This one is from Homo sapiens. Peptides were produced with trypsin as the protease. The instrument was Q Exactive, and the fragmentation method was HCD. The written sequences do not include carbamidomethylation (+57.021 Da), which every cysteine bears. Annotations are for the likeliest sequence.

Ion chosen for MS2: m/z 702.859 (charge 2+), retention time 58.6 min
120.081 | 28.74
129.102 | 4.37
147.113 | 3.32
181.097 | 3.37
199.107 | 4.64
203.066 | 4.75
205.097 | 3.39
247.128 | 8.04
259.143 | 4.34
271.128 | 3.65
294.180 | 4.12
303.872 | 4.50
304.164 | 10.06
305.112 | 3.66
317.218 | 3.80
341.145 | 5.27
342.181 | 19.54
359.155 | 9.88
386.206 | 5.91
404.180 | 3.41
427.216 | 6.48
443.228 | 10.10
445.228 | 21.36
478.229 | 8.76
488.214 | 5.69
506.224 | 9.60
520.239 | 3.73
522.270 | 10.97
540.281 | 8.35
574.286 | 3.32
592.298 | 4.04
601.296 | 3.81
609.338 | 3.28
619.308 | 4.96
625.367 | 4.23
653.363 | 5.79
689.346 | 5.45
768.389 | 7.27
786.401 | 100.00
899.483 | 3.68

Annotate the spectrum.
* 120.081 = F immonium
* 181.097 = int(PT-H2O)
* 199.107 = int(PT)
* 203.066 = b2
* 205.097 = int(GF)
* 247.128 = y2
* 304.164 = int(VGF)
* 341.145 = b4-H2O
* 342.181 = int(PPF)
* 359.155 = b4
* 427.216 = y4-H2O
* 443.228 = int(PFPT)
* 445.228 = y4
* 478.229 = a5
* 488.214 = b5-H2O
* 506.224 = b5
* 540.281 = int(PPFPT)
* 574.286 = y5-H2O
* 592.298 = y5
* 601.296 = b6-H2O
* 619.308 = b6
* 653.363 = int(PPFPTL)
* 689.346 = y6
* 768.389 = y7-H2O
* 786.401 = y7
* 899.483 = y8

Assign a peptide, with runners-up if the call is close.
SDVGFLPPFPTLD
Certainty: 99%

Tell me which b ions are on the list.
b2, b4, b5 and b6.

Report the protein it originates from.
Afamin (AFM, P43652), residues 131 to 143.

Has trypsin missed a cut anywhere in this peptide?
No missed cleavages.

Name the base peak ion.
Assignment for m/z 786.401: y7, i.e. the last 7 residues (PPFPTLD), charge 1+.